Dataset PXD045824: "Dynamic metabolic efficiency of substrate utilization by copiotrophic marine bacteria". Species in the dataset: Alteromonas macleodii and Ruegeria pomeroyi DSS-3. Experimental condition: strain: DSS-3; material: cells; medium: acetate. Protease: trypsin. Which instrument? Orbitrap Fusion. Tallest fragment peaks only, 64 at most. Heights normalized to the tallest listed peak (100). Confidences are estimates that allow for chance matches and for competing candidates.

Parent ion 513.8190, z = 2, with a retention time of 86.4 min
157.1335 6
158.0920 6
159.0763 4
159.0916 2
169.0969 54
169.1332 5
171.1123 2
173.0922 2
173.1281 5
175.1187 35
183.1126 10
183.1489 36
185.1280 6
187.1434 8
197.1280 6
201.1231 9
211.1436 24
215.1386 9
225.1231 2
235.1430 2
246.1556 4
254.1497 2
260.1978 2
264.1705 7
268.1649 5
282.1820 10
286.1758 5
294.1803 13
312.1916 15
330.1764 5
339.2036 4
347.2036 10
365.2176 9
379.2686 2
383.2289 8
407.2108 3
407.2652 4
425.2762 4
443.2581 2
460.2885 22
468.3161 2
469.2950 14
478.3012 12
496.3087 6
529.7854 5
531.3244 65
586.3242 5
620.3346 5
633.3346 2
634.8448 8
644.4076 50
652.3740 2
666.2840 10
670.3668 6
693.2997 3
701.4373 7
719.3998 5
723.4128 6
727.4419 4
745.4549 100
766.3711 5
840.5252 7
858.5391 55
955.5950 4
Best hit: APLTLALTAR
Posterior probability: 0.99
Alternative assignments: -
Elemental formula: C46H83N13O13
Calculated monoisotopic mass: 1025.6233 Da
Explained intensity: 83%
Bonds covered: 9 of 9
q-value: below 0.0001
Source protein: Uncharacterized protein (SPO2723, Q5LPX3)
Protein positions: 331-340
Fragment assignments:
157.1335,int(LA-28)
158.0920,y1-17
169.0969,b2
173.0922,int(TA)
175.1187,y1
183.1489,int(PL-28)
185.1280,int(LA)
187.1434,int(LT-28)
197.1280,int(LT-18)
211.1436,int(PL)
215.1386,int(LT)
246.1556,y2
264.1705,b3-18
268.1649,int(TLA-18)
282.1820,b3
286.1758,int(TLA)
294.1803,int(PLT-18)
312.1916,int(PLT)
330.1764,y3-17
347.2036,y3
365.2176,b4-18
383.2289,b4
425.2762,int(PLTL)
443.2581,y4-17
460.2885,y4
468.3161,a5
469.2950,y9-18^2
478.3012,y9^2
496.3087,b5
531.3244,y5
644.4076,y6
727.4419,y7-18
745.4549,y7
840.5252,y8-18
858.5391,y8
955.5950,y9